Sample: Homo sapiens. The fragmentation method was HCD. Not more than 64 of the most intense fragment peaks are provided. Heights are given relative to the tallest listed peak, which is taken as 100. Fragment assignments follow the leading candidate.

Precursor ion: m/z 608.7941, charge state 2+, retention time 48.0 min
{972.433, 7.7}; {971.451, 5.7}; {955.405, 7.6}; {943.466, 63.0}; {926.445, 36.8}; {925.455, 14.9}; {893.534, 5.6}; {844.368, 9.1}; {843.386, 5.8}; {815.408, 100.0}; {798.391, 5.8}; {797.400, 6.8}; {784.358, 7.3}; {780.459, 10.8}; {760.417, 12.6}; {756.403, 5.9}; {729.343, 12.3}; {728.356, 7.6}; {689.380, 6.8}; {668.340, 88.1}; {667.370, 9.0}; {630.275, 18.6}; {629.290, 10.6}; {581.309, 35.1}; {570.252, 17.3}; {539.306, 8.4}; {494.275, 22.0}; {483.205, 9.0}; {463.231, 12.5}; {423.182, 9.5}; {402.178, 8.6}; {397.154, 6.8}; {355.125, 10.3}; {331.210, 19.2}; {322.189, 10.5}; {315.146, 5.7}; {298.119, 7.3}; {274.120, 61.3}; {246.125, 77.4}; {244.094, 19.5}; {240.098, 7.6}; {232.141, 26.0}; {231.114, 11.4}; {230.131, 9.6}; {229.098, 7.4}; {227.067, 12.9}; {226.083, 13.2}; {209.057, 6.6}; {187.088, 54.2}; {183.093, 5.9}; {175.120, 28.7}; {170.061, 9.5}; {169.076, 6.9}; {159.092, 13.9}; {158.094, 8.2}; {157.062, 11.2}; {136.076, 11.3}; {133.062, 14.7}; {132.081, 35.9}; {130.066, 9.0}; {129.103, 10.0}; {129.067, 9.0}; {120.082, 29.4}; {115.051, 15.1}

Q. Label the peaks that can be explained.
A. 120.082 -> F immonium, 136.076 -> Y immonium, 158.094 -> y1-NH3, 159.092 -> W immonium, 175.120 -> y1, 232.141 -> y2, 246.125 -> a2, 274.120 -> b2, 315.146 -> int WQ, 331.210 -> y3, 402.178 -> b3, 463.231 -> y8-H2O^2, 494.275 -> y4, 581.309 -> y5, 668.340 -> y6, 797.400 -> y7-H2O, 815.408 -> y7, 925.455 -> y8-H2O, 926.445 -> y8-NH3, 943.466 -> y8

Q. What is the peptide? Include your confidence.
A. SWQFSSYVGR (almost certain)

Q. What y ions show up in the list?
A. y1, y2, y3, y4, y5, y6, y7 and y8.

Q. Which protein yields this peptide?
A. Signal transducer and activator of transcription 2 (STAT2, P52630), residues 501 to 510 (other genes whose proteins hold it: 1).